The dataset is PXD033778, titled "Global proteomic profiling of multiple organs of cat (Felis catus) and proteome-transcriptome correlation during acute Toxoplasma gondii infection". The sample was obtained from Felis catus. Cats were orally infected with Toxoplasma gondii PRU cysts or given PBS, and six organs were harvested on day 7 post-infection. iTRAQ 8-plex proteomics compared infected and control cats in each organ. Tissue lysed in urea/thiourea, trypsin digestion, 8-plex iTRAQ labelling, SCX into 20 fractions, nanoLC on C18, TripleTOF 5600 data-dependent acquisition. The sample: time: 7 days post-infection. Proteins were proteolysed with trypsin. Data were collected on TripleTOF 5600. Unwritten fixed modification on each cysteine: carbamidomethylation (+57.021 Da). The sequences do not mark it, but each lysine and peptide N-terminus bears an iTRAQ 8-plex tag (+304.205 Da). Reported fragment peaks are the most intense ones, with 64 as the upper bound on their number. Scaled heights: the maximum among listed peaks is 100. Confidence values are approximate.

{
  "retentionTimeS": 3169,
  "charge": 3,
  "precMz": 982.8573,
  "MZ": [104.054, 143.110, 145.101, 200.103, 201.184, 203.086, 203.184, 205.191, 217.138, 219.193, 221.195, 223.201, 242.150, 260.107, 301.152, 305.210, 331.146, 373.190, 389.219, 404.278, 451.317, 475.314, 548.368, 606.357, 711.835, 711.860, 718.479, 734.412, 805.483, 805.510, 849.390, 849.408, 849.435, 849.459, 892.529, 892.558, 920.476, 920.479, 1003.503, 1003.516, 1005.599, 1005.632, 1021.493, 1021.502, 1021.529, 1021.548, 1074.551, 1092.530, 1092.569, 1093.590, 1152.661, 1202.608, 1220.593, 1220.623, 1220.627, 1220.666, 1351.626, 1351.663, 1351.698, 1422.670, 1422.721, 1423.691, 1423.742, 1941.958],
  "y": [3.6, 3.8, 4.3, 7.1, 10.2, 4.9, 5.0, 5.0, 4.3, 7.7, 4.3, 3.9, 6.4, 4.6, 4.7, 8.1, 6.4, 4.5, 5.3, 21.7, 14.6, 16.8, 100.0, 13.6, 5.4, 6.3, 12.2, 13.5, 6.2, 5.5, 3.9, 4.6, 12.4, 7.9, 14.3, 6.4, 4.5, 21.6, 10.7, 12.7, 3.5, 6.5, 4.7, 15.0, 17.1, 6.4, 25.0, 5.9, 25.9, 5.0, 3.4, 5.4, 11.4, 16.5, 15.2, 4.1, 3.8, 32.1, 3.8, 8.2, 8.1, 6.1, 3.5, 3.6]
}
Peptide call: VAMQDATAQMAMLQFISSGLPK, 99%
Mods: only the fixed ones
Precursor error: -4.7 ppm
Backbone bonds with an ion: 17 of 21
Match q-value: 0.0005
Source protein: Aconitate hydratase, mitochondrial (ACO2, A0ABI8ADN6)
Location: 103-124
Residues the ladder does not order: M12-F15, G19-L20
Fragment matches: 451.317 y1, 548.368 y2, 718.479 y4, 805.510 y5, 892.529 y6, 1005.632 y7, 404.278 b1, 475.314 b2, 606.357 b3, 734.412 b4, 849.435 b5, 920.479 b6, 1021.529 b7, 1092.569 b8, 1220.623 b9, 1351.663 b10, 1422.721 b11, 1941.958 b15, 1003.516 b7-H2O, 1074.551 b8-H2O, 1202.608 b9-H2O, 200.103 int. AQ, 203.086 int. AM, 242.150 int. LQ, 260.107 int. MQ, 301.152 int. TAQ, 373.190 int. MLQ, 389.219 int. LQF, 104.054 imm(M), 305.210 cleaved tag